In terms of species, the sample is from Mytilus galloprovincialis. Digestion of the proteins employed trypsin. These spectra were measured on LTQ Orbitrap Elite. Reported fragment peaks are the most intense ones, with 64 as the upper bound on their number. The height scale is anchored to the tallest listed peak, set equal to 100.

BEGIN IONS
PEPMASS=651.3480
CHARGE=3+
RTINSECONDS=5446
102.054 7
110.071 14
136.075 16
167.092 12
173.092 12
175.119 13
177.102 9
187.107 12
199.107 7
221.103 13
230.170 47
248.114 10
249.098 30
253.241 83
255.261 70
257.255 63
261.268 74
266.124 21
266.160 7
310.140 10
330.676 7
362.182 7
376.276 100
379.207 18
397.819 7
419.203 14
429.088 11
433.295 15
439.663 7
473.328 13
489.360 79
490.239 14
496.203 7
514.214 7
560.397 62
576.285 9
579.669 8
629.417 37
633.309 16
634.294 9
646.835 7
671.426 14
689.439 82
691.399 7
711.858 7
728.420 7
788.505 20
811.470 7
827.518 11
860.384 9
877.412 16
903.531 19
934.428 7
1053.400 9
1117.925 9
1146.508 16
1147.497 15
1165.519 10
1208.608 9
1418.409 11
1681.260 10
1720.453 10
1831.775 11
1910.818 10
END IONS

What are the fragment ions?
376.276 [y1 +K[TMT6plex]], 489.360 [y2 +L], 560.397 [y3 +A], 689.439 [y4 +E], 788.505 [y5 +V], 903.531 [y6 +D], 266.124 [b2 +QH], 379.207 [b3 +L], 877.412 [b9], 671.426 [y4-H2O], 248.114 [b2-H2O], 249.098 [b2-NH3], 362.182 [b3-NH3], 419.203 [b4-NH3], 490.239 [b5-NH3], 576.285 [b6-H2O], 633.309 [b7-H2O], 634.294 [b7-NH3], 860.384 [b9-NH3], 1146.508 [b12-H2O], 1147.497 [b12-NH3], 173.092 [internal-TA], 514.214 [internal-PETAD], 102.054 [imm E], 110.071 [imm H], 230.170 [whole tag]

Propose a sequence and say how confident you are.
QHLGASGPETADVEALK[TMT6plex]
Confidence: firm, 99%

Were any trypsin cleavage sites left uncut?
It has none.

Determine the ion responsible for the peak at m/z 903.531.
m/z 903.531, ion y6, the last 6 residues (DVEALK), charge 1+.

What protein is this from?
c-Myc-binding protein (MGAL_10B092677, A0A8B6GPL4), residues 48 to 64.